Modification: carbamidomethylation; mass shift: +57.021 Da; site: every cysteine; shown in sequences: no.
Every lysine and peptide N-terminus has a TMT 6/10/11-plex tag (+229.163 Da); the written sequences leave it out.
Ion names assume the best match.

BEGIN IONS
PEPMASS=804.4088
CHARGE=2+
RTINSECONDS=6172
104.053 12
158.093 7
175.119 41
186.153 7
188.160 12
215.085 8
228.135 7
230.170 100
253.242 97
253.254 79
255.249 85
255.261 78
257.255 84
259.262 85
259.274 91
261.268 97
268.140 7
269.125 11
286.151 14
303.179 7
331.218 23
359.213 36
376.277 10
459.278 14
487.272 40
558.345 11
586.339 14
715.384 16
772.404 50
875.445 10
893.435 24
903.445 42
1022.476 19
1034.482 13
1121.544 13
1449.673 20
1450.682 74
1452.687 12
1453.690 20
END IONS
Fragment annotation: 175.119 y1, 303.179 y2, 893.435 y8, 1022.476 y9, 1121.544 y10, 359.213 b1, 487.272 b2, 586.339 b3, 715.384 b4, 772.404 b5, 903.445 b6, 1034.482 b7, 158.093 y1-NH3, 286.151 y2-NH3, 331.218 a1, 459.278 a2, 558.345 a3, 875.445 a6, 104.053 imm(M), 230.170 whole tag
Candidates, best first:
  EQVEGMMTAVQR (99%)
Modified residues: only the fixed ones; Bond coverage: 9 of 11; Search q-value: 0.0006; Organism: Mytilus galloprovincialis

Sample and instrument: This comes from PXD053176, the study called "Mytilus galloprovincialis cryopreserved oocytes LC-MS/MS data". Taxonomy: Mytilus galloprovincialis. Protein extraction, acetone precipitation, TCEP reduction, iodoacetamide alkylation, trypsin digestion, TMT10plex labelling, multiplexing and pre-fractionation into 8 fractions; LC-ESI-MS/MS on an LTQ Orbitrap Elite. Conditions of this sample: material: oocytes; multiplexed conditions: seawater control, DMSO 1.5 M, ethylene glycol 1.5 M, each cryoprotectant with flash freezing or monitored slow freezing; fraction: 4. Enzyme: trypsin. Data acquired on LTQ Orbitrap Elite.